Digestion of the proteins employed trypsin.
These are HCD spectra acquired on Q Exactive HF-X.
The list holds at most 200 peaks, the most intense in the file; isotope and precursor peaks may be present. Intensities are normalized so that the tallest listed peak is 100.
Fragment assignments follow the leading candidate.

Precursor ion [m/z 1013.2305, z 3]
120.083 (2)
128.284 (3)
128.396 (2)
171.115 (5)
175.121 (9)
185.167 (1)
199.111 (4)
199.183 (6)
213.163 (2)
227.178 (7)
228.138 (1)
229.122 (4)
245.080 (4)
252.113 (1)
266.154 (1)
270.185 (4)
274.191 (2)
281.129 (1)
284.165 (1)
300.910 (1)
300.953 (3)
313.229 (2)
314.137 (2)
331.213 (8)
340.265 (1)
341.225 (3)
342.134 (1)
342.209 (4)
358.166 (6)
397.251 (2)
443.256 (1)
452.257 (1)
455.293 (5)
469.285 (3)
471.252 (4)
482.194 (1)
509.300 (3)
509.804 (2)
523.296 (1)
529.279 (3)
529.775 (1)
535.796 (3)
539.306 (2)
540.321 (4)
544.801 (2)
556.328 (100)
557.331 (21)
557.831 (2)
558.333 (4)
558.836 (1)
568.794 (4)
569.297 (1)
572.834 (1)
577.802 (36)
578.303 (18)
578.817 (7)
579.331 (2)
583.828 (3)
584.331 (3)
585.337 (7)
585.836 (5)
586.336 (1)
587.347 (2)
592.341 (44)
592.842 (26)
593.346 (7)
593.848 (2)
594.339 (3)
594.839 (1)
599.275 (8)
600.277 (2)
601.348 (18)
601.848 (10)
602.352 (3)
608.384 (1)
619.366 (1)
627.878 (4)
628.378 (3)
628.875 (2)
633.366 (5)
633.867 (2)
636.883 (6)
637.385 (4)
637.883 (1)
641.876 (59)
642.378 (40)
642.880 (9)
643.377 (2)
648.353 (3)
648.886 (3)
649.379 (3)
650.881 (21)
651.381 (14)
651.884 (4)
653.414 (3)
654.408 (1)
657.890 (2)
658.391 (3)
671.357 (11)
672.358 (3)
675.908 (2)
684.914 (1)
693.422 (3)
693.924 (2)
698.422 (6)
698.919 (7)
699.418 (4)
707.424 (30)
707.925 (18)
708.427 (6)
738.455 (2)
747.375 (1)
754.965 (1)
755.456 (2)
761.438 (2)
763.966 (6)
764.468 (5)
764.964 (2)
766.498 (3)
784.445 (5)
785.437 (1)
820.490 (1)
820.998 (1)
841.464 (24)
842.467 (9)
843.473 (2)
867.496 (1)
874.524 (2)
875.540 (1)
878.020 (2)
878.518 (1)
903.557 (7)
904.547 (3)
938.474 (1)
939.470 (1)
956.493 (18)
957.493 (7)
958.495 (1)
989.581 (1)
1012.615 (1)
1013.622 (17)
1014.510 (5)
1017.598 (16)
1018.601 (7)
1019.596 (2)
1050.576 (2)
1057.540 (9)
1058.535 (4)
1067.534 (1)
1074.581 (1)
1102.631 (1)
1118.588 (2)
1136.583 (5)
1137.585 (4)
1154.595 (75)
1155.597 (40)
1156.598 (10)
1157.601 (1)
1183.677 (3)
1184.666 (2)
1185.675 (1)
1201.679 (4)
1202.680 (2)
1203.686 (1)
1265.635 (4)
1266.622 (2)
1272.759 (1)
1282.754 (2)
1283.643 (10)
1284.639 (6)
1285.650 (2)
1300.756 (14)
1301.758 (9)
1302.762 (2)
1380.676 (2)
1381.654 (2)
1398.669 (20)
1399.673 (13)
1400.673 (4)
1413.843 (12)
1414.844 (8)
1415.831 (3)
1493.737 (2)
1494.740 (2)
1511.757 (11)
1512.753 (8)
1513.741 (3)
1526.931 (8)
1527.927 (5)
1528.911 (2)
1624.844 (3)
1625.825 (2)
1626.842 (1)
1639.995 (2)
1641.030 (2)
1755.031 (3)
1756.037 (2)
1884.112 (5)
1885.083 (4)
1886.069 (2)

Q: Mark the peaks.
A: 171.115 b_2, 175.121 y_1, 185.167 internal-VL-28, 199.111 internal-PT, 199.183 internal-IL-28, 213.163 internal-VL, 227.178 internal-IL, 228.138 internal-GVA, 229.122 internal-LD, 245.080 internal-DE, 252.113 internal-HN, 266.154 internal-PSV-18, 270.185 b_3, 274.191 y_2, 284.165 internal-PSV, 313.229 a_4, 314.137 internal-PTN[+0.9840], 331.213 y_3, 340.265 internal-LIL, 341.225 b_4, 342.134 internal-DEP, 342.209 internal-ILD, 358.166 internal-LDE, 397.251 internal-PSVL, 452.257 b_5-17, 455.293 internal-LILD, 469.285 b_5, 471.252 internal-ILDE, 509.300 b_10^2+, 509.804 b_10^2+ isotope, 523.296 b_6-17, 529.279 y_10^2+, 529.775 y_10^2+ isotope, 539.306 y_5-17, 540.321 b_6, 556.328 y_5, 557.331 y_5 isotope, 558.333 y_5 2nd isotope, 568.794 y_11-18^2+, 569.297 y_11-18^2+ isotope, 577.802 y_11^2+, 578.303 y_11^2+ isotope, 592.341 b_12-18^2+, 592.842 b_12-18^2+ isotope, 593.346 b_12-18^2+ 2nd isotope, 593.848 b_12-18^2+ 3rd isotope, 599.275 internal-PTN[+0.9840]GLD, 600.277 internal-PTN[+0.9840]GLD isotope, 601.348 b_12^2+, 601.848 b_12^2+ isotope, 602.352 b_12^2+ 2nd isotope, 641.876 b_13-18^2+, 642.378 b_13-18^2+ isotope, 642.880 b_13-18^2+ 2nd isotope, 643.377 b_13-18^2+ 3rd isotope, 650.881 b_13^2+, 651.381 b_13^2+ isotope, 651.884 b_13^2+ 2nd isotope, 653.414 b_7, 671.357 y_6, 672.358 y_6 isotope, 698.422 b_14-18^2+, 698.919 b_14-17^2+, 699.418 b_14-17^2+ isotope, 707.424 b_14^2+, 707.925 b_14^2+ isotope, 708.427 b_14^2+ 2nd isotope, 747.375 y_14-18^2+, 754.965 b_15-18^2+, 755.456 b_15-17^2+, 763.966 b_15^2+, 764.468 b_15^2+ isotope, 764.964 b_15^2+ 2nd isotope, 766.498 b_8, 784.445 y_7, 841.464 y_8, 842.467 y_8 isotope, 843.473 y_8 2nd isotope, 878.020 b_17^2+, 878.518 b_17^2+ isotope, 903.557 b_9, 938.474 y_9-18, 939.470 y_9-17, 956.493 y_9, 957.493 y_9 isotope, 958.495 y_9 2nd isotope, 1017.598 b_10, 1018.601 b_10 isotope, 1019.596 b_10 2nd isotope, 1057.540 y_10, 1058.535 y_10 isotope, 1154.595 y_11, 1155.597 y_11 isotope, 1156.598 y_11 2nd isotope, 1157.601 y_11 3rd isotope, 1183.677 b_12-18, 1201.679 b_12, 1202.680 b_12 isotope, 1203.686 b_12 2nd isotope, 1265.635 y_12-18, 1266.622 y_12-17, 1272.759 a_13, 1282.754 b_13-18, 1283.643 y_12, 1284.639 y_12 isotope, 1285.650 y_12 2nd isotope, 1300.756 b_13, 1301.758 b_13 isotope, 1302.762 b_13 2nd isotope, 1381.654 y_13-17, 1398.669 y_13, 1399.673 y_13 isotope, 1400.673 y_13 2nd isotope, 1413.843 b_14, 1414.844 b_14 isotope, 1493.737 y_14-18, 1494.740 y_14-18 isotope, 1511.757 y_14, 1512.753 y_14 isotope, 1526.931 b_15, 1527.927 b_15 isotope, 1624.844 y_15, 1755.031 b_17, 1756.037 b_17 isotope

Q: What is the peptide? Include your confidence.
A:
- LGVAQAILHNPSVLILDEPTN[+0.9840]GLDPQGVR (confidence 99%)

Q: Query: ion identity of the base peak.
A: m/z 556.328 is labelled y_5, which refers to the last 5 residues (PQGVR), charge 1+.

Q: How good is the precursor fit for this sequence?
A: Calculated m/z 1013.2154 implies an error of +14.9 ppm.

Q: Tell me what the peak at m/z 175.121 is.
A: The signal at m/z 175.121 corresponds to y_1, namely the last residue (R), charge 1+.

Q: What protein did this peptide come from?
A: ABC transporter ATP-binding protein (yhcH, A0A1D2JW17, Brochothrix thermosphacta), residues 144 to 172.